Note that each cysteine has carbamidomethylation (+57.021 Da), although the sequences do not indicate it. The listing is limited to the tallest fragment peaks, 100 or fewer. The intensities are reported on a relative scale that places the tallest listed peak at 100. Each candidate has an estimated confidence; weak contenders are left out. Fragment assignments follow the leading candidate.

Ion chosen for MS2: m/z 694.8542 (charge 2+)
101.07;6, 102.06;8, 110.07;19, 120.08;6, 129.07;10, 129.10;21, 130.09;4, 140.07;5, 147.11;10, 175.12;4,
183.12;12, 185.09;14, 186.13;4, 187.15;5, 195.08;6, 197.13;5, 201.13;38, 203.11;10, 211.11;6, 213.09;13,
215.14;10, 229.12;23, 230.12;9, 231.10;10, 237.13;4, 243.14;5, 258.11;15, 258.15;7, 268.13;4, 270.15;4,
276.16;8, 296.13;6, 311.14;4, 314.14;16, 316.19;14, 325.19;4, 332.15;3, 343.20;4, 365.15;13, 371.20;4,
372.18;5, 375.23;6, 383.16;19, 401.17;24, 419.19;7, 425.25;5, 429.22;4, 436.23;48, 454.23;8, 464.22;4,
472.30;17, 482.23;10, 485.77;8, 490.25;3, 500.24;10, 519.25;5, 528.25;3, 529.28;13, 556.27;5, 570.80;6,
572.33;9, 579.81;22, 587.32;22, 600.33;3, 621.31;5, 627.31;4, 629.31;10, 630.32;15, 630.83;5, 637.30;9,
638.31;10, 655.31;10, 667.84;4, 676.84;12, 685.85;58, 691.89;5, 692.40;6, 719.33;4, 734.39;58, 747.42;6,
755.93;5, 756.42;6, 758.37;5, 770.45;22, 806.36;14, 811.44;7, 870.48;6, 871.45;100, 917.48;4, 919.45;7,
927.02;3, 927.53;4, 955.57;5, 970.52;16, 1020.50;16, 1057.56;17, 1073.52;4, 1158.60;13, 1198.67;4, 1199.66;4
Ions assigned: y3 at 316.19, y5 at 587.32, y6 at 734.39, y7 at 871.45, y7(2+) at 436.23, y8 at 970.52, y8(2+) at 485.77, y9 at 1057.56, y9(2+) at 529.28, y10 at 1158.60, y10(2+) at 579.81, b2 at 231.10, b3 at 332.15, b4 at 419.19, b6 at 655.31, b9 at 1073.52, b11(2+) at 629.31, y2-18 at 201.13, y10-18(2+) at 570.80, b2-18 at 213.09, b3-18 at 314.14, b4-18 at 401.17, b5-18 at 500.24, b6-18 at 637.30, b9-18(2+) at 528.25, a1 at 102.06, a2 at 203.11, a6 at 627.31, precursor-18(2+) at 685.85, internal PS at 185.09, internal HFDR at 556.27, imm(H) at 110.07, imm(F) at 120.08
Shortlist:
#1 ETTSVHFDRPSL: secure
Molecular formula: C60H93N17O21
Error: +14.9 ppm
Share of listed intensity explained: 55%
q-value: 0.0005
Apparently also in the isolation window: GAEITISAEGADEK/2 at m/z 695.85, with b2 at 129.07, y1 at 147.11, b3 at 258.11, y2 at 276.16, b4 at 371.20, y5 at 519.25, y7 at 719.33, y8 at 806.36, y9 at 919.45, y10 at 1020.50

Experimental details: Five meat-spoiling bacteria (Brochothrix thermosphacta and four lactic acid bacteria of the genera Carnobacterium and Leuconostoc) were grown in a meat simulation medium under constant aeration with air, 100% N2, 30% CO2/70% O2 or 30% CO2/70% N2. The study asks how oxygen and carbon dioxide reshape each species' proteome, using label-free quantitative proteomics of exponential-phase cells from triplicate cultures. Experimental condition: material: bacterial cells; medium: meat simulation medium; time: exponential growth phase. Peptides were generated by digestion with trypsin. Instrument and fragmentation method: Q Exactive HF-X, HCD.